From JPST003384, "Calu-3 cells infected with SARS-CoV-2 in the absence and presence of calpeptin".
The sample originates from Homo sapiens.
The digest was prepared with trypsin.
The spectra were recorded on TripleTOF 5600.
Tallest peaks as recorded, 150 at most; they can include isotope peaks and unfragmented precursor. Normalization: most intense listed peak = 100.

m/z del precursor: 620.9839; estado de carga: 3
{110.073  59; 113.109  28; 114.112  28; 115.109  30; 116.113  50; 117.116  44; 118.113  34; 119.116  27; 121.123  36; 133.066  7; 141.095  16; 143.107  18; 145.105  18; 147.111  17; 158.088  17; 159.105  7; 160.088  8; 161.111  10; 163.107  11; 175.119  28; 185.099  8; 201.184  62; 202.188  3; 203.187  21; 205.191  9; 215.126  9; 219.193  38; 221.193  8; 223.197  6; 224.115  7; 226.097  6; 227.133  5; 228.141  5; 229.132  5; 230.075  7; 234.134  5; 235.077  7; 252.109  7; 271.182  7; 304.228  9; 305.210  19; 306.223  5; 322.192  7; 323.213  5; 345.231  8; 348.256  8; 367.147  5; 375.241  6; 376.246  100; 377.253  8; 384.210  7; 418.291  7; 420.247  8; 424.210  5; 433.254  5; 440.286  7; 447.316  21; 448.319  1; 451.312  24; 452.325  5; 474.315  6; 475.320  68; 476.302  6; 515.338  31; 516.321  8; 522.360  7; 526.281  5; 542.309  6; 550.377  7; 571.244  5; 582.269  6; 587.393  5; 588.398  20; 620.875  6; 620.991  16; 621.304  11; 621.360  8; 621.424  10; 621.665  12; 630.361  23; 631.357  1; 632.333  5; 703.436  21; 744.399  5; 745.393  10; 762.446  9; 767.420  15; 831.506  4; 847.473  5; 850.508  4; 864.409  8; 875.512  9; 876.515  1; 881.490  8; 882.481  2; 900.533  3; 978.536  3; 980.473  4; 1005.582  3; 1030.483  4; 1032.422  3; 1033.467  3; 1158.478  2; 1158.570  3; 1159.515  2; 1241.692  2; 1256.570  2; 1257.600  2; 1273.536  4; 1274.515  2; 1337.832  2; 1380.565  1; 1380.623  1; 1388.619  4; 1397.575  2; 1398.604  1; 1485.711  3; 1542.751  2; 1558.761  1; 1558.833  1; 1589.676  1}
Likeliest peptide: (+304.21)-AVIDQC(+45.99)NHDNILR
P(correct): 99%
Could also be: n/a
Mods: an iTRAQ 8-plex tag on the N-terminus and methylthio (MMTS) blocking on C6; Molecular formula: C70[13C]7H129N24[15N]O24S2; Calculated mass: 1859.9289 Da; Precursor error: +0.5 ppm; Matched intensity: 47%; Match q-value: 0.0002; Protein match: Integrin alpha-2 (ITGA2, P17301); Location: 294-306; Neutral mass: 1859.930 Da; Stretches of unproven order: N10-L12
Annotated peaks: 175.119 y(1), 515.338 y(4), 630.361 y(5), 767.420 y(6), 384.210 y(6)²⁺, 1273.536 y(10), 1485.711 y(12), 376.246 b(1), 475.320 b(2), 588.398 b(3), 703.436 b(4), 831.506 b(5), 980.473 b(6), 271.182 y(2)-NH3, 571.244 y(9)-NH3²⁺, 348.256 a(1), 447.316 a(2), 110.073 imm(H), 113.109 tag reporter, 114.112 tag reporter, 115.109 tag reporter, 116.113 tag reporter, 117.116 tag reporter, 118.113 tag reporter, 119.116 tag reporter, 448.319 a(2) iso1